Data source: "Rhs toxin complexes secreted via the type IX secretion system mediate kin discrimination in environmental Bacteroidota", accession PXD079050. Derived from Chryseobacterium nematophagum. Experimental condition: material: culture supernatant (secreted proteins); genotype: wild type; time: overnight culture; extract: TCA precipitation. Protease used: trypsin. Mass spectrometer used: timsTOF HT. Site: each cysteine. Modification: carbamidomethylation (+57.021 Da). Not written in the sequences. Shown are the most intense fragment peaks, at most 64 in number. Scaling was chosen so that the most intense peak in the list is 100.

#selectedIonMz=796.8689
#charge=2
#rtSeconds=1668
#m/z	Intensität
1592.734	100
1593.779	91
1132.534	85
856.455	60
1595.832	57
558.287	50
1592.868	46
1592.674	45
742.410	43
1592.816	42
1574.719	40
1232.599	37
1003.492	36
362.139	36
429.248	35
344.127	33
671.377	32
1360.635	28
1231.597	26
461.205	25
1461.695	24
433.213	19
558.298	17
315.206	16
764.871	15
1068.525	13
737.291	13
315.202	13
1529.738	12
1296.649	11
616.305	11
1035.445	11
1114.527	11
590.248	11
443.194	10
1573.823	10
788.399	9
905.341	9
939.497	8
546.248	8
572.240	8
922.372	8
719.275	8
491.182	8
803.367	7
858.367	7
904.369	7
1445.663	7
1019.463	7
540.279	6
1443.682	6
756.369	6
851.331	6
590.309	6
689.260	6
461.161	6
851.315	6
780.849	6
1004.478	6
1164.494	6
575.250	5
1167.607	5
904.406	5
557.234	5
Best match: MTEVQ[Deamidated]M[Oxidation]NAIQ[Deamidated]NPAK (99%)
Elemental formula: C65H109N17O25S2; Mass error: +0.7 ppm; Bond coverage: 11 of 13; Source protein: Uncharacterized protein (D1631_01750, A0A3M7TCK2); Precursor neutral mass: 1591.723 Da; Order not shown by the fragments: P12-K14
Fragment ions:
315.202 y3
344.127 b3-H2O
362.139 b3
429.248 y4
433.213 a4
443.194 b4-H2O
461.205 b4
558.287 y5
572.240 b5-H2O
590.248 b5
616.305 y11++
671.377 y6
719.275 b6-H2O
737.291 b6
742.410 y7
764.871 parent-CH4SO++
851.331 b7
856.455 y8
858.367 b8-CH4SO
904.369 b8-H2O
905.341 b8-NH3
922.372 b8
939.497 y9-CH4SO
1003.492 y9
1035.445 b9
1132.534 y10
1164.494 b10
1167.607 y11-CH4SO
1231.597 y11
1232.599 y11 M+1
1296.649 y12-CH4SO
1360.635 y12
1443.682 y13-H2O
1461.695 y13
1592.734 parent